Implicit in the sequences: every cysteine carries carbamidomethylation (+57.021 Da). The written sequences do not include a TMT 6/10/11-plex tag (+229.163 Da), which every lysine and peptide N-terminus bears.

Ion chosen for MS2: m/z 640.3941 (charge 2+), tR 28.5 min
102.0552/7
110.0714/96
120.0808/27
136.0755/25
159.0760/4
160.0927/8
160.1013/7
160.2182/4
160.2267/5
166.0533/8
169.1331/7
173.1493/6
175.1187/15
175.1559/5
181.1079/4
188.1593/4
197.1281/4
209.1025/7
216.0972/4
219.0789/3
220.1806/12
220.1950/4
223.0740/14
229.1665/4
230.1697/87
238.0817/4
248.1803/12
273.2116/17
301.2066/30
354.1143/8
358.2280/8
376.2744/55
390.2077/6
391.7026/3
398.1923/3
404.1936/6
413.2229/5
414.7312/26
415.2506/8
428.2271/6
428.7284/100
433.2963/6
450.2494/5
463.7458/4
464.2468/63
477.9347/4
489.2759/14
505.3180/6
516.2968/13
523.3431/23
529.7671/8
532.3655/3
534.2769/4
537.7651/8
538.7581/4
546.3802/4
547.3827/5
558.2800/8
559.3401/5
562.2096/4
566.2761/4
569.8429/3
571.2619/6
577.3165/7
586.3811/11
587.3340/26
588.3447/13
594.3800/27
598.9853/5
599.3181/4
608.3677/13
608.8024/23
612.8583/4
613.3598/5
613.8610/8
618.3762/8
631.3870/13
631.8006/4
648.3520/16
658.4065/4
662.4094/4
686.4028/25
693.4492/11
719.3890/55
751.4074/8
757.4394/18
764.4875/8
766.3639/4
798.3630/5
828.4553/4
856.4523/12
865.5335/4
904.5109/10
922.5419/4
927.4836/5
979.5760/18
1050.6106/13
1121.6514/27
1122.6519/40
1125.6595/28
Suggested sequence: AGGTAVAFK
How sure: secure, 99%
Elemental formula: C53[13C]8H100N12[15N]2O15 | Calculated monoisotopic mass: 1278.7702 Da | Precursor mass error: +2.7 ppm | Matched intensity: 32% | Backbone bonds with an ion: 8 of 8 | Order not fixed by the main ion series: none
Explained peaks:
m/z 376.27: y1
m/z 523.34: y2
m/z 594.38: y3
m/z 693.45: y4
m/z 764.49: y5
m/z 865.53: y6
m/z 979.58: y8
m/z 301.21: b1
m/z 358.23: b2
m/z 415.25: b3
m/z 516.30: b4
m/z 587.33: b5
m/z 686.40: b6
m/z 757.44: b7
m/z 904.51: b8
m/z 273.21: a1
m/z 559.34: a5
m/z 658.41: a6
m/z 631.39: p-H2O++
m/z 216.10: int. GGT
m/z 120.08: imm F
m/z 230.17: whole tag

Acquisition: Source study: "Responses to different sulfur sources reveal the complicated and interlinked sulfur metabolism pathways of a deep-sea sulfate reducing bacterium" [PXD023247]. Source species: Oceanidesulfovibrio marinus. Cells lysed by sonication in 8 M urea; reduced, alkylated, trypsin digested; TMT labelled, pooled; high-pH reverse-phase fractionation; nanoLC-MS/MS on Q Exactive Plus, NSI positive mode, data-dependent acquisition. The sample: run type: fraction series; strain: CS1; material: cells. Enzyme used for proteolysis: trypsin. The measurements used Q Exactive Plus as the mass spectrometer and HCD for fragmentation.